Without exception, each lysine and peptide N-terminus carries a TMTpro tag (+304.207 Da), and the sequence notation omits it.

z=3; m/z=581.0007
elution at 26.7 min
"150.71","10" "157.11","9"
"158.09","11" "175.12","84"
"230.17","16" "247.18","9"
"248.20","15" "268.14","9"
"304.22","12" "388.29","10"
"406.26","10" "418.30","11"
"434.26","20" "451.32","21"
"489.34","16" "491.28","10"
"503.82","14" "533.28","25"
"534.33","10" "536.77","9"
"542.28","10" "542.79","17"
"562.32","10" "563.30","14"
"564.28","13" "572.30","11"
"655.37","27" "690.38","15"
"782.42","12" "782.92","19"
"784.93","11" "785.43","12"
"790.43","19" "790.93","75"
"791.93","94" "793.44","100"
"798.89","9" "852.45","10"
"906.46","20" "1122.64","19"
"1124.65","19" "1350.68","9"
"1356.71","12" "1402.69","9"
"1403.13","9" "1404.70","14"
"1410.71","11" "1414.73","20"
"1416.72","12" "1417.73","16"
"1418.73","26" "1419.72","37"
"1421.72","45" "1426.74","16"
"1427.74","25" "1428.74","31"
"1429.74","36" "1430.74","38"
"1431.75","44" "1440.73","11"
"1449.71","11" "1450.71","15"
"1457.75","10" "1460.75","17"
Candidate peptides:
#1 EGAQSEVEKR, probability 99%
Modified residues: only the fixed ones
Calculated monoisotopic mass: 1739.9663 Da
Share of listed intensity explained: 16%
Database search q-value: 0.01
Source protein: ATPase family gene 2 protein homolog A (Afg2a, Q3UMC0)
Location: 463-472
Neutral mass: 1739.980 Da
Peak assignments: y(1)+ at 175.12 | b(1)+ at 434.26 | b(6)+ at 906.46 | b(4)+ at 690.38 | y(2)++ at 304.22 | y(1)-NH3+ at 158.09 | b(3)+ at 562.32 | a(3)+ at 534.33 | b(2)+ at 491.28 | a(1)+ at 406.26 | y(1)-H2O+ at 157.11

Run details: The sample was sourced from Mus musculus. The study examines how protein solubility in mouse cerebellum changes with age, profiling soluble and insoluble (insolubilome) tissue fractions. Samples were pooled in one 18-plex TMT set, and each run is one basic pH reverse phase fraction of that pooled mix. Sample conditions: run type: fraction series; material: cerebellum; fraction: 42. Protein cleavage by trypsin. The mass spectrometer used was Orbitrap Exploris 480, with HCD as the fragmentation method.